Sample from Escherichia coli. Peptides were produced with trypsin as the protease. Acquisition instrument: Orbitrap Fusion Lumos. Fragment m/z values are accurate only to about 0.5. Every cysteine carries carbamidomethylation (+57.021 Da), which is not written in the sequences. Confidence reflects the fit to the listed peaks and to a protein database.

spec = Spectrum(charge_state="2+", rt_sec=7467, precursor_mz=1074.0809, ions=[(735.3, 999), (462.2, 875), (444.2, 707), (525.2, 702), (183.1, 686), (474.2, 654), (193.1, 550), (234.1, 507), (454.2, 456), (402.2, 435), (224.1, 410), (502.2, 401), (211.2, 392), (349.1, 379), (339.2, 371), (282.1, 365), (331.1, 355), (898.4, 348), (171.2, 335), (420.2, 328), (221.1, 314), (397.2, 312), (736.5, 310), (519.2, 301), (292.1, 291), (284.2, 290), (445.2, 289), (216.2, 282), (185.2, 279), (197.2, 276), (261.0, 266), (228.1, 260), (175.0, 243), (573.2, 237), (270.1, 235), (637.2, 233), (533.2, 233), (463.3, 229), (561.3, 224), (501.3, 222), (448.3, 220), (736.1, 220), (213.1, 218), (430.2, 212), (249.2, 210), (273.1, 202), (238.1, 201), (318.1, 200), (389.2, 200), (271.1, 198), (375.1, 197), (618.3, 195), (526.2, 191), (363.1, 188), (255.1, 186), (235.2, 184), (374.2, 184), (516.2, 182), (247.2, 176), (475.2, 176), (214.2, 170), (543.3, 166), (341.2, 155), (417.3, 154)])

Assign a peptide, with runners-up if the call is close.
1. GYKLVAVGNTFVYPIAGYSK (99%)

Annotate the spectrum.
735.3 -> y7, 462.2 -> b4, 444.2 -> b4-H2O, 525.2 -> y5, 193.1 -> a2, 234.1 -> y2, 454.2 -> y4, 502.2 -> b10 2+, 349.1 -> b3, 331.1 -> b3-H2O, 898.4 -> y8, 221.1 -> b2, 397.2 -> y3, 463.3 -> b4 13C, 561.3 -> b5, 526.2 -> y5 13C, 543.3 -> b5-H2O

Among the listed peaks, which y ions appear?
y2, y3, y4, y5, y7 and y8.